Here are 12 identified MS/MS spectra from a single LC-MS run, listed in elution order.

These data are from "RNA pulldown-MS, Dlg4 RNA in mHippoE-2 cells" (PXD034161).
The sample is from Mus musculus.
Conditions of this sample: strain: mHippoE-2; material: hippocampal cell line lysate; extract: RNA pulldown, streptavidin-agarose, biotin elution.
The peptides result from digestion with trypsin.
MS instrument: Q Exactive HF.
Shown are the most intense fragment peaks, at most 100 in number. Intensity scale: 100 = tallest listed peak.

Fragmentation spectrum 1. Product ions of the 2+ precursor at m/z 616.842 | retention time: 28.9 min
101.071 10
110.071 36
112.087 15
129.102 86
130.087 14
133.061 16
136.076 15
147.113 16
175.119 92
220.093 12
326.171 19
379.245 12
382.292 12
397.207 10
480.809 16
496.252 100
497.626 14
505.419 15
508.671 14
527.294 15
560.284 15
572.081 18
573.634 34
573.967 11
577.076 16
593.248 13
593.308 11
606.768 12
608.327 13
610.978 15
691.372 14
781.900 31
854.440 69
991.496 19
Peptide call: KLHYNVTTTR
Conf.: 90%
Monoisotopic mass: 1231.6673 Da | Species: Mus musculus
Fragment matches: 110.071 -> imm. H | 112.087 -> imm. R-NH3 | 136.076 -> imm. Y | 175.119 -> y(1) | 379.245 -> b(3) | 496.252 -> y(8)^2 | 608.327 -> parent-NH3^2 | 691.372 -> y(6) | 854.440 -> y(7) | 991.496 -> y(8)

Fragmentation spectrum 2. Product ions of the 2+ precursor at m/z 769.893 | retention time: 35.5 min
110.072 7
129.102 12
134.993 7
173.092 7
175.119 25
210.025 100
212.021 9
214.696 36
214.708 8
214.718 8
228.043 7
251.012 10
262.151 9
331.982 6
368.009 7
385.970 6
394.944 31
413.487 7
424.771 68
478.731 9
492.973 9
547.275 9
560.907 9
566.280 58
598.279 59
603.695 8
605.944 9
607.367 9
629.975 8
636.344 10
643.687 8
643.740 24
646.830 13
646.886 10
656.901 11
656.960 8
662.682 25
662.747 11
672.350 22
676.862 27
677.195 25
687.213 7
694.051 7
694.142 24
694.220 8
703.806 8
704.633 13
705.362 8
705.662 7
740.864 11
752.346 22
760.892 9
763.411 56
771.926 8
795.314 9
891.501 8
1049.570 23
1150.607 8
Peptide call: ADTTTGTKPTGVFSR
Conf.: 99%
Monoisotopic mass: 1537.7736 Da
Fragment matches: 175.119 -> y(1) | 262.151 -> y(2) | 478.731 -> b(10)-H2O^2 | 676.862 -> y(13)^2 | 760.892 -> parent-H2O^2 | 763.411 -> y(7) | 891.501 -> y(8) | 1049.570 -> y(10)

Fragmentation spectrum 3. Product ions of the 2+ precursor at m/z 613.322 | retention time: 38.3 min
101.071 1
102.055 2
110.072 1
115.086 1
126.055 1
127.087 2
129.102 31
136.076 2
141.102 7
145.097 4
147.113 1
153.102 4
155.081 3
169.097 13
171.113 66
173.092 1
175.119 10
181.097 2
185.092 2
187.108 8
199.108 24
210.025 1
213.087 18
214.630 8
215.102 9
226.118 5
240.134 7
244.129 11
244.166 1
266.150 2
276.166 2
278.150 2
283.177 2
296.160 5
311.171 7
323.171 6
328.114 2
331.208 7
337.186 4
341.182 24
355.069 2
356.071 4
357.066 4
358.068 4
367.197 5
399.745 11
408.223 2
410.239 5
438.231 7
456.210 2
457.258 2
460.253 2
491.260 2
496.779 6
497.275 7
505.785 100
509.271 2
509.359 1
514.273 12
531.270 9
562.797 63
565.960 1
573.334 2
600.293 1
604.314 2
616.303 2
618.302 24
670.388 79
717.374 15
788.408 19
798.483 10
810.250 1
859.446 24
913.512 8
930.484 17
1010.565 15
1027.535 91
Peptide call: TPPAAAVSPMQR
Conf.: 99%
Monoisotopic mass: 1224.6285 Da | Species: Mus musculus
Fragment matches: 101.071 -> imm. Q | 141.102 -> internal PA-CO | 169.097 -> internal PA | 171.113 -> a(2) | 175.119 -> y(1) | 181.097 -> b(2)-H2O | 185.092 -> internal SP | 187.108 -> internal VS | 199.108 -> b(2) | 240.134 -> internal PAA | 266.150 -> internal PPA | 278.150 -> b(3)-H2O | 296.160 -> b(3) | 311.171 -> internal PAAA | 337.186 -> internal PPAA | 367.197 -> b(4) | 408.223 -> internal PPAAA | 410.239 -> a(5) | 438.231 -> b(5) | 491.260 -> b(6)-H2O | 497.275 -> internal PAAAVS | 509.271 -> b(6) | 514.273 -> y(10)^2 | 531.270 -> y(4) | 562.797 -> y(11)^2 | 600.293 -> y(5)-H2O | 604.314 -> parent-H2O^2 | 618.302 -> y(5) | 717.374 -> y(6) | 788.408 -> y(7) | 859.446 -> y(8) | 930.484 -> y(9) | 1027.535 -> y(10)

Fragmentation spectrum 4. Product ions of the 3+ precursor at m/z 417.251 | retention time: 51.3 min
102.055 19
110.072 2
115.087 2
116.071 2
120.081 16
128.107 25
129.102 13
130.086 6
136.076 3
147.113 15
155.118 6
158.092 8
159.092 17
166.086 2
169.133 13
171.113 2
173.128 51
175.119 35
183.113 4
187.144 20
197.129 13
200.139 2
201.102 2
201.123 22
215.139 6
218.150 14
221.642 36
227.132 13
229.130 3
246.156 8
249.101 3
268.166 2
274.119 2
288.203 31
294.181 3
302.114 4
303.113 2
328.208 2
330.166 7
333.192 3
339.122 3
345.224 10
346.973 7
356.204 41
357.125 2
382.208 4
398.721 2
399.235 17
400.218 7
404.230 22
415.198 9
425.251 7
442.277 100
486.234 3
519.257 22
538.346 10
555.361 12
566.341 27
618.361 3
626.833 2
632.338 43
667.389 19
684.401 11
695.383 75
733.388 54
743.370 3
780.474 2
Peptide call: RAGAPLEIPVAR
Conf.: 99%
Monoisotopic mass: 1248.7303 Da | Species: Mus musculus
Fragment matches: 102.055 -> imm. E | 158.092 -> y(1)-NH3 | 169.133 -> internal PV-CO | 171.113 -> internal VA | 175.119 -> y(1) | 197.129 -> internal PV | 221.642 -> y(4)^2 | 227.132 -> b(5)^2 | 229.130 -> y(2)-NH3 | 246.156 -> y(2) | 268.166 -> internal PVA | 328.208 -> a(4) | 345.224 -> y(3) | 356.204 -> b(4) | 425.251 -> y(4)-NH3 | 442.277 -> y(4) | 538.346 -> a(6) | 555.361 -> y(5) | 566.341 -> b(6) | 667.389 -> a(7) | 684.401 -> y(6) | 695.383 -> b(7)

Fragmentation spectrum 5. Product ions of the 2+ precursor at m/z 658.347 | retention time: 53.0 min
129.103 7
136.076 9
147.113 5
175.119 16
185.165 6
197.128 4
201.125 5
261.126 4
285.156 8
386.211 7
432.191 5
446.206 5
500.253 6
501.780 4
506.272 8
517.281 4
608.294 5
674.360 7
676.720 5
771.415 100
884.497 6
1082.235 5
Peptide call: VGQM(+15.99)LPPAPSFR
Conf.: 99%
Monoisotopic mass: 1314.6754 Da | Species: Mus musculus
Fragment matches: 129.103 -> a(2) | 175.119 -> y(1) | 261.126 -> internal M(+15.99)L | 285.156 -> b(3) | 386.211 -> y(7)^2 | 432.191 -> b(4) | 446.206 -> internal GQM(+15.99)L | 500.253 -> internal PAPSF | 506.272 -> y(4) | 674.360 -> y(6) | 771.415 -> y(7) | 884.497 -> y(8)

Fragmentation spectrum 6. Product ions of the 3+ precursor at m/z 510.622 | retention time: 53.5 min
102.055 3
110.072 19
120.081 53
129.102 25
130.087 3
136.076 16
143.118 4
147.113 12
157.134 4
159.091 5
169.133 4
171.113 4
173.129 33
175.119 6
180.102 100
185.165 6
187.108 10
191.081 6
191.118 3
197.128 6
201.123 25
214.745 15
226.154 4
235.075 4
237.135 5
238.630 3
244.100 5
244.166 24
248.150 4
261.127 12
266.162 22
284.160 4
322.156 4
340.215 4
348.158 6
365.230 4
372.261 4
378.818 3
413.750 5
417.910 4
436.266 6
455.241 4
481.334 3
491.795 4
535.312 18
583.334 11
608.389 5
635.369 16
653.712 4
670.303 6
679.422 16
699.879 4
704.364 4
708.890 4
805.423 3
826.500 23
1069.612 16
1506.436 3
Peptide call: LM(+15.99)SLSGVFAVHKPK
Conf.: 99%
Monoisotopic mass: 1528.8436 Da | Species: Mus musculus
Fragment matches: 110.072 -> imm. H | 120.081 -> imm. F | 129.102 -> y(1)-H2O | 130.087 -> y(1)-NH3 | 143.118 -> internal AV-CO | 147.113 -> y(1) | 171.113 -> internal AV | 173.129 -> internal SL-CO | 197.128 -> b(2)-CH4SO | 201.123 -> internal SL | 226.154 -> y(2)-H2O | 235.075 -> internal M(+15.99)S | 237.135 -> internal VH | 244.166 -> y(2) | 261.127 -> b(2) | 266.162 -> internal HK | 284.160 -> b(3)-CH4SO | 340.215 -> y(6)^2 | 348.158 -> b(3) | 365.230 -> internal VHK | 372.261 -> y(3) | 413.750 -> y(7)^2 | 436.266 -> internal AVHK | 455.241 -> internal FAVH | 491.795 -> y(9)^2 | 535.312 -> y(10)^2 | 608.389 -> y(5) | 635.369 -> y(12)^2 | 679.422 -> y(6) | 699.879 -> y(13)-H2O^2 | 704.364 -> b(7) | 708.890 -> y(13)^2 | 826.500 -> y(7) | 1069.612 -> y(10)

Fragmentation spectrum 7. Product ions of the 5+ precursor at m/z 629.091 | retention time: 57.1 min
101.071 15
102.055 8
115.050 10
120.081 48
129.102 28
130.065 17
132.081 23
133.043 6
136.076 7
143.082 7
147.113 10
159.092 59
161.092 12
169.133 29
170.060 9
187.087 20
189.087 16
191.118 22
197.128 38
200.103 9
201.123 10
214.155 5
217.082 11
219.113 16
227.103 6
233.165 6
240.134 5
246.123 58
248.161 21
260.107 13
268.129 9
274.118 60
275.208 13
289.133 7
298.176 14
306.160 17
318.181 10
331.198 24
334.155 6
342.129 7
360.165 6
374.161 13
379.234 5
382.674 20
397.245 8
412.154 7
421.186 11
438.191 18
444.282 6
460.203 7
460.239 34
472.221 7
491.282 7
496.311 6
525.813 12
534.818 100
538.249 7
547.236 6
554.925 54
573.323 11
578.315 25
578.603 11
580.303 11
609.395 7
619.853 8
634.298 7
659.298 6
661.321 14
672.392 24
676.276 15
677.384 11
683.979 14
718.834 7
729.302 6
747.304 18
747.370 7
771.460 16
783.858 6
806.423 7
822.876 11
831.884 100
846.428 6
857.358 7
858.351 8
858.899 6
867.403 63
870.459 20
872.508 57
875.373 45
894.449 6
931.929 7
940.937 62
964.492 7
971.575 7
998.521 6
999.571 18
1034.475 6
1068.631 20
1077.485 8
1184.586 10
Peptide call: TDKDSEAQISWFAPEDHGYGTEVSSEKK
Conf.: 99%
Monoisotopic mass: 3140.4211 Da | Species: Mus musculus
Fragment matches: 101.071 -> imm. Q | 102.055 -> imm. E | 120.081 -> imm. F | 129.102 -> y(1)-H2O | 136.076 -> imm. Y | 147.113 -> y(1) | 159.092 -> imm. W | 189.087 -> a(2) | 191.118 -> internal FA-CO | 200.103 -> internal AQ | 201.123 -> internal IS | 217.082 -> b(2) | 219.113 -> internal FA | 227.103 -> internal PE | 274.118 -> b(5)^2 | 275.208 -> y(2) | 306.160 -> internal WF-CO | 334.155 -> internal WF | 342.129 -> internal PED | 374.161 -> b(7)^2 | 421.186 -> internal SWF | 438.191 -> b(8)^2 | 460.203 -> b(4) | 491.282 -> y(4) | 538.249 -> b(10)^2 | 547.236 -> b(5) | 554.925 -> y(15)^3 | 578.315 -> y(5) | 578.603 -> y(16)^3 | 661.321 -> y(12)^2 | 676.276 -> b(6) | 677.384 -> y(6) | 718.834 -> y(13)^2 | 729.302 -> b(7)-H2O | 806.423 -> y(7) | 822.876 -> y(15)-H2O^2 | 831.884 -> y(15)^2 | 857.358 -> b(8)-H2O | 858.351 -> b(8)-NH3 | 867.403 -> y(16)^2 | 875.373 -> b(8) | 931.929 -> y(17)-H2O^2 | 940.937 -> y(17)^2 | 964.492 -> y(9) | 1077.485 -> y(19)^2 | 1184.586 -> y(11)

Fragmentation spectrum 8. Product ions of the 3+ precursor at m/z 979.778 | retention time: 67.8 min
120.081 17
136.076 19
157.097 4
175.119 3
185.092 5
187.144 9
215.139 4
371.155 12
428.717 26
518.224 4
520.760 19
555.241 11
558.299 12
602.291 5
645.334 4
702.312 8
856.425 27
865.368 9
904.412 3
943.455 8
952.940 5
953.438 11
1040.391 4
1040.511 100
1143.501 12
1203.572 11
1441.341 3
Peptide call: TISIDENMEPSPTGDFYPSPNSPAAGSR
Conf.: 90%
Monoisotopic mass: 2936.3134 Da
Fragment matches: 120.081 -> imm. F | 136.076 -> imm. Y | 157.097 -> internal PS-CO | 175.119 -> y(1) | 185.092 -> internal PS | 187.144 -> a(2) | 215.139 -> b(2) | 371.155 -> internal PTGD | 428.717 -> y(9)^2 | 518.224 -> internal PTGDF | 520.760 -> y(11)^2 | 555.241 -> internal PSPTGD | 558.299 -> y(6) | 602.291 -> y(12)^2 | 645.334 -> y(7) | 856.425 -> y(9) | 904.412 -> b(8) | 943.455 -> y(10) | 952.940 -> y(19)^2 | 953.438 -> y(19)^2 isotope | 1040.511 -> y(11) | 1203.572 -> y(12)

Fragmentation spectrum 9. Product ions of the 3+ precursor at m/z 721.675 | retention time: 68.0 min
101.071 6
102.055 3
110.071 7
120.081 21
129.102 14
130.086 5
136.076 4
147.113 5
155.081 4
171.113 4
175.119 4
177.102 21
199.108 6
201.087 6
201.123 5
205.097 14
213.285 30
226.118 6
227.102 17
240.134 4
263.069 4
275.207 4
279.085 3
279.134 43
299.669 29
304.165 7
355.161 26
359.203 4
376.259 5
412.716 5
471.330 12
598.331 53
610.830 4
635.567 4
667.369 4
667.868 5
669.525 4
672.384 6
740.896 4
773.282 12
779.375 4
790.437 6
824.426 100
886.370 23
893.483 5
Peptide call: DM(+15.99)ISM(+15.99)YLPGAEVPEPAAPSR
Conf.: 90%
Monoisotopic mass: 2162.0024 Da | Species: Mus musculus
Fragment matches: 102.055 -> imm. E | 136.076 -> imm. Y | 155.081 -> internal PG | 175.119 -> y(1) | 199.108 -> internal PE-CO | 201.087 -> internal AE | 201.123 -> internal IS | 226.118 -> internal PGA | 227.102 -> internal PE | 240.134 -> internal PAA | 263.069 -> b(2) | 299.669 -> y(6)^2 | 355.161 -> internal PGAE | 359.203 -> y(3) | 412.716 -> y(8)^2 | 598.331 -> y(6) | 773.282 -> b(6) | 824.426 -> y(8) | 886.370 -> b(7)

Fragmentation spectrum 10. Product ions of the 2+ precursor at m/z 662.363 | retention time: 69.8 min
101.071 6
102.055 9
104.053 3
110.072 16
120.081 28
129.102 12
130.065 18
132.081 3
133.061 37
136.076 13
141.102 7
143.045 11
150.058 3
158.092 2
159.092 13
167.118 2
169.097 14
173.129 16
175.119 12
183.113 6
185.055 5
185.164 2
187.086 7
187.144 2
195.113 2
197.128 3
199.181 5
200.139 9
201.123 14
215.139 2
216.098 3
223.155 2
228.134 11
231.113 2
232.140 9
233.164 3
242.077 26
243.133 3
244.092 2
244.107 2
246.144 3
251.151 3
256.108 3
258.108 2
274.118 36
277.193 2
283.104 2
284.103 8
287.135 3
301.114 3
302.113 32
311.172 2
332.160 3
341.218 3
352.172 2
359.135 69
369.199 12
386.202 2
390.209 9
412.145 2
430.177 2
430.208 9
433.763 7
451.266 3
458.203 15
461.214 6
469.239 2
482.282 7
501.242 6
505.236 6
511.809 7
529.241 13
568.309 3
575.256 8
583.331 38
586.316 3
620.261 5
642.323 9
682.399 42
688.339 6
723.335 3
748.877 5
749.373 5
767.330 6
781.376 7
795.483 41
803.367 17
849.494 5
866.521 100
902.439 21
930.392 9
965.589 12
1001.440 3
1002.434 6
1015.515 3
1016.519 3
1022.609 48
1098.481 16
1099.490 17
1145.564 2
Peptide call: DWGVALVTLHGR
Conf.: 99%
Monoisotopic mass: 1322.7095 Da | Species: Mus musculus
Fragment matches: 110.072 -> imm. H | 158.092 -> y(1)-NH3 | 159.092 -> imm. W | 173.129 -> internal VT-CO | 175.119 -> y(1) | 183.113 -> internal VT-H2O | 187.144 -> internal TL-CO | 197.128 -> internal TL-H2O | 201.123 -> internal VT | 215.139 -> internal TL | 223.155 -> internal LH-CO | 228.134 -> internal GVA | 232.140 -> y(2) | 244.107 -> internal WG | 251.151 -> internal LH | 274.118 -> a(2) | 284.103 -> b(2)-H2O | 302.113 -> b(2) | 341.218 -> internal GVAL | 352.172 -> y(3)-NH3 | 359.135 -> b(3) | 369.199 -> y(3) | 430.208 -> a(4) | 433.763 -> y(8)^2 | 451.266 -> internal VTLH | 458.203 -> b(4) | 482.282 -> y(4) | 501.242 -> a(5) | 511.809 -> y(10)^2 | 529.241 -> b(5) | 583.331 -> y(5) | 642.323 -> b(6) | 682.399 -> y(6) | 795.483 -> y(7) | 849.494 -> y(8)-NH3 | 866.521 -> y(8) | 965.589 -> y(9) | 1022.609 -> y(10)

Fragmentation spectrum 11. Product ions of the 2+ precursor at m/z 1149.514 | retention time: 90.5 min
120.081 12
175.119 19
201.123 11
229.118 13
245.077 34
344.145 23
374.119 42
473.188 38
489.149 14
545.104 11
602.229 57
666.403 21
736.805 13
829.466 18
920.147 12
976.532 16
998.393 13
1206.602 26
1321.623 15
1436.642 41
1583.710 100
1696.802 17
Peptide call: DLDEEIFDDDDFYHQLLR
Conf.: 99%
Monoisotopic mass: 2297.0124 Da | Species: Mus musculus
Fragment matches: 120.081 -> imm. F | 175.119 -> y(1) | 201.123 -> a(2) | 229.118 -> b(2) | 245.077 -> internal DE | 344.145 -> b(3) | 374.119 -> internal DEE | 473.188 -> b(4) | 602.229 -> b(5) | 666.403 -> y(5) | 829.466 -> y(6) | 976.532 -> y(7) | 1321.623 -> y(10) | 1436.642 -> y(11) | 1583.710 -> y(12) | 1696.802 -> y(13)

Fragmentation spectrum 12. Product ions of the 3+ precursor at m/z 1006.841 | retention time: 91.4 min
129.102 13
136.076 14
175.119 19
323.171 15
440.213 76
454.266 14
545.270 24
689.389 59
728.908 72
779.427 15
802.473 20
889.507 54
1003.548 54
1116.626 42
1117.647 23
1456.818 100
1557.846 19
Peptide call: GYPNIDPETDPYVTPGSVINSLSINTVR
Conf.: 90%
Monoisotopic mass: 3017.4982 Da | Species: Mus musculus
Fragment matches: 136.076 -> imm. Y | 175.119 -> y(1) | 440.213 -> internal PNID | 454.266 -> internal PGSVI | 545.270 -> b(5) | 689.389 -> y(6) | 728.908 -> y(14)^2 | 779.427 -> y(15)^2 | 802.473 -> y(7) | 889.507 -> y(8) | 1003.548 -> y(9) | 1116.626 -> y(10) | 1456.818 -> y(14) | 1557.846 -> y(15)